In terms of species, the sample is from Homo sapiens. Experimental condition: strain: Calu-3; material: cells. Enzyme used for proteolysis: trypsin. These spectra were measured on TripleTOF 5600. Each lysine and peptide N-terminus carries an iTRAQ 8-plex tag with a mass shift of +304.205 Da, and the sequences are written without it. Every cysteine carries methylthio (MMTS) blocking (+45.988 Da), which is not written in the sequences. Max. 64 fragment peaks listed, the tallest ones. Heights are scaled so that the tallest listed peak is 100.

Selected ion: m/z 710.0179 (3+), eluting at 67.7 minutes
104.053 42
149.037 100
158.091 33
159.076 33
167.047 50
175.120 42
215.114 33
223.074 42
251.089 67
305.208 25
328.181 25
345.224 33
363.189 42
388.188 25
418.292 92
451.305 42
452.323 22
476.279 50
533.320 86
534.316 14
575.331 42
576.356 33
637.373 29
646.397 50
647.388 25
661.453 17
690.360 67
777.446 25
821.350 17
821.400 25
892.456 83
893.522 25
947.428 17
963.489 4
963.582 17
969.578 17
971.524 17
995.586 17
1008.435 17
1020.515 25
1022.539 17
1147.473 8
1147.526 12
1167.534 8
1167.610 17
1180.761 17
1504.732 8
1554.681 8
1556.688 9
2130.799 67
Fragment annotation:
| m/z | ion |
|---|---|
| 175.120 | y1 +R |
| 575.331 | y5 |
| 690.360 | y6 +D |
| 821.400 | y7 +M |
| 418.292 | b1 +L |
| 533.320 | b2 +D |
| 646.397 | b3 +L |
| 777.446 | b4 +M |
| 1020.515 | b7 +DAG |
| 158.091 | y1-17 |
| 215.114 | y2-17 |
| 1147.526 | y11-18 |
| 104.053 | imm M |
Likeliest peptide: LDLMDAGTDAMDVLMGR, 0.99
Protein's organism: Homo sapiens; Measured neutral mass: 2127.032 Da; Residues whose order the peaks leave open: D5-G7, T8-A10, V13-G16